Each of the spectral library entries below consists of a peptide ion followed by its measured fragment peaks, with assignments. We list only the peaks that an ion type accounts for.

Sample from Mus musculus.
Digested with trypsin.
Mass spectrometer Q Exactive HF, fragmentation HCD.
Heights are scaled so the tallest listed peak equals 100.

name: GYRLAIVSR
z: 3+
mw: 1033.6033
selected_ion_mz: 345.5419
peaks:
  - [112.0871, 6, "immonium R-NH3"]
  - [136.0759, 24, "immonium Y"]
  - [157.1089, 5, "y1-H2O"]
  - [158.0927, 9, "y1-NH3"]
  - [175.1192, 34, "y1"]
  - [193.0968, 7, "a2"]
  - [244.1400, 9, "y2-H2O"]
  - [245.1242, 16, "y2-NH3"]
  - [262.1505, 51, "y2"]
  - [343.2079, 7, "y3-H2O"]
  - [361.2200, 100, "y3"]
  - [377.1930, 25, "b3"]
  - [407.7675, 11, "y7 2+"]
  - [462.2804, 9, "a4"]
  - [474.3042, 28, "y4"]
  - [490.2766, 12, "b4"]
  - [533.3193, 30, "a5"]
  - [545.3347, 5, "y5"]
  - [561.3145, 62, "b5"]
  - [646.4014, 10, "a6"]
  - [674.3951, 11, "b6"]
Conf.: 0.99